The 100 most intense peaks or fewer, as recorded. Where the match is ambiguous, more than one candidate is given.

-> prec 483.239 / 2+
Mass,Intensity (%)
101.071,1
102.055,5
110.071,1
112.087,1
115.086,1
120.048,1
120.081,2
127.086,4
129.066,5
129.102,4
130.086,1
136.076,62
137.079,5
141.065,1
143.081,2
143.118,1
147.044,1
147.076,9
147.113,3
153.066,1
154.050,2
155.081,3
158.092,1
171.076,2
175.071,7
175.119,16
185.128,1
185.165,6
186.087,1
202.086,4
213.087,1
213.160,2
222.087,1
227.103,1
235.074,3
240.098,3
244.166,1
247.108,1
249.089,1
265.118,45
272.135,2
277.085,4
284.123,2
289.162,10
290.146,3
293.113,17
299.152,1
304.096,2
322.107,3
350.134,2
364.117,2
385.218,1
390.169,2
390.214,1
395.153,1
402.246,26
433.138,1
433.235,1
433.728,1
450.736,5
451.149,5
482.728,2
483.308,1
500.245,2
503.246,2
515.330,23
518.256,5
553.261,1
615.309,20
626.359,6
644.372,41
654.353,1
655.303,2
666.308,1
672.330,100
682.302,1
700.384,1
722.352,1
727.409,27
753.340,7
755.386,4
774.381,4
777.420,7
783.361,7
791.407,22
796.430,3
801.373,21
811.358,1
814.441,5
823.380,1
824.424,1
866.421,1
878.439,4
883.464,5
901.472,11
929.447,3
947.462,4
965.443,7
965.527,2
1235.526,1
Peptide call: SSM(ox)EILNR (very high)
PTMs: oxidation on M3
Elemental formula: C38H68N12O15S
Theoretical neutral mass: 964.4648 Da
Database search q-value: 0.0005
Observed mass: 964.463 Da
Matched peaks: 644.37 = y5; 727.41 = y6-CH4SO; 402.25 = y3; 515.33 = y4; 791.41 = y6; 175.12 = y1; 289.16 = y2; 147.08 = a2; 175.07 = b2; 626.36 = y5-H2O; 102.06 = Imm-E; 451.15 = b4; 814.44 = y7-CH4SO; 878.44 = y7; 774.38 = y6-NH3; 322.11 = b3; 390.17 = int. M(ox)EI; 364.12 = int. SM(ox)E; 272.14 = y2-NH3; 304.10 = b3-H2O; 158.09 = y1-NH3; 433.14 = b4-H2O; 112.09 = Imm-R-NH3; 385.22 = y3-NH3

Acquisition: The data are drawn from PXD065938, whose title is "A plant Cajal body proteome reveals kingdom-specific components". The sample derives from Nicotiana benthamiana. Recorded for this sample: material: leaf nuclear fractions and isolated Cajal bodies; extract: fluorescence-activated sorted nuclei and particles, crosslink reversed; method: label-free, Orbitrap Exploris 480, top20 HCD; pooled peak list. Digestion was done with trypsin. Where isotope peaks gave a fragment's charge, it was converted to its singly charged m/z.